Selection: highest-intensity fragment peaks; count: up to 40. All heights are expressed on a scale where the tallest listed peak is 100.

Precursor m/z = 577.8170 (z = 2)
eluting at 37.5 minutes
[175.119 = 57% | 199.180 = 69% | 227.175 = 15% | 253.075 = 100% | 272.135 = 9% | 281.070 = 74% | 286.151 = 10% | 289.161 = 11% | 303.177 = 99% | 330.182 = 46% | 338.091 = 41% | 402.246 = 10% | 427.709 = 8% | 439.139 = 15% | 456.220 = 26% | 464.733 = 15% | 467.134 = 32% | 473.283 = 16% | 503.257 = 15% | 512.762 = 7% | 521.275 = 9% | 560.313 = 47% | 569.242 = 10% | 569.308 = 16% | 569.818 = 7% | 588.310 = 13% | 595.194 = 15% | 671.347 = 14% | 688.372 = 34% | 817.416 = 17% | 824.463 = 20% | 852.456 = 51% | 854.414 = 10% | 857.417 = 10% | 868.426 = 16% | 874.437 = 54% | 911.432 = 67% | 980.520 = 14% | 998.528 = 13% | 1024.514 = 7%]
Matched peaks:
175.119,y1
199.180,a2
227.175,b2
272.135,internal DR
286.151,y2-NH3
303.177,y2
330.182,y5++
427.709,y7-NH3++
456.220,y8-NH3++
464.733,y8++
503.257,y4
512.762,y9-NH3++
521.275,y9++
569.308,precursor-NH3++
824.463,a8
852.456,b8
854.414,y7-NH3
911.432,y8-NH3
980.520,b9
1024.514,y9-NH3
Top candidate: LIGPDRAEQR
Estimated confidence: 99%
PTMs: none
Formula: C48H83N17O16
Monoisotopic mass: 1153.6204 Da
Share of listed intensity explained: 51%
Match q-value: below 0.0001
Order not shown by the fragments: G3-D5, A7-E8

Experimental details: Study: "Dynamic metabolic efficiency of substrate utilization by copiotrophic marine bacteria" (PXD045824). The study's record names Alteromonas macleodii and Ruegeria pomeroyi DSS-3. Recorded for this sample: strain: DSS-3; material: cells; medium: glucose + acetate. The protease here was trypsin. For these measurements the instrument was Orbitrap Fusion.